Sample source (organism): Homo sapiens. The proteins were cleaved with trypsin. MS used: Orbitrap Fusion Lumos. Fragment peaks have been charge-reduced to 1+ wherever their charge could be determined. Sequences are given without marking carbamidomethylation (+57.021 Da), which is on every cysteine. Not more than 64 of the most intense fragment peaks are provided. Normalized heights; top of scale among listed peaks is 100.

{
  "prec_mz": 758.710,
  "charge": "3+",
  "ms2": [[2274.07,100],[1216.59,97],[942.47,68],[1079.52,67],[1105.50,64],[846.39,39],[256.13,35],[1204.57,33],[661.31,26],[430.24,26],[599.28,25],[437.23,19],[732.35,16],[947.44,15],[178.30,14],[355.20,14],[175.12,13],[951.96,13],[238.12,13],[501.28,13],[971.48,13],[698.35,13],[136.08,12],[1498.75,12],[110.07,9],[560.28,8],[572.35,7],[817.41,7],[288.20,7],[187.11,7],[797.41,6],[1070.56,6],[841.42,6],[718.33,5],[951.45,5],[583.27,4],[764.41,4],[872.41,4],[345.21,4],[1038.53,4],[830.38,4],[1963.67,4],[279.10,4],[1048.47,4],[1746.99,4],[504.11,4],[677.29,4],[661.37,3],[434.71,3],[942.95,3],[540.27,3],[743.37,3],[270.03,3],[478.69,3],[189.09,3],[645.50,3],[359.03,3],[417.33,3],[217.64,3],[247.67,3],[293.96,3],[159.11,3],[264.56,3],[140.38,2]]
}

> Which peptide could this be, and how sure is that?
VSSVPSNSNVVVGTTNACAPSAR (prob. 99%)

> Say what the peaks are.
y19-18^2+ = 942.47; y22-17^2+ = 1079.52; y11 = 1105.50; y8 = 846.39; b3-18 = 256.13; y12 = 1204.57; y6 = 661.31; y4 = 430.24; int PSNSNV = 599.28; y7 = 732.35; y9 = 947.44; b4-18 = 355.20; y1 = 175.12; y5 = 501.28; b10 = 971.48; y15-18 = 1498.75; b2 = 187.11; b11 = 1070.56; y19^2+ = 951.45; b9 = 872.41; y10 = 1048.47; y19-17^2+ = 942.95; a2 = 159.11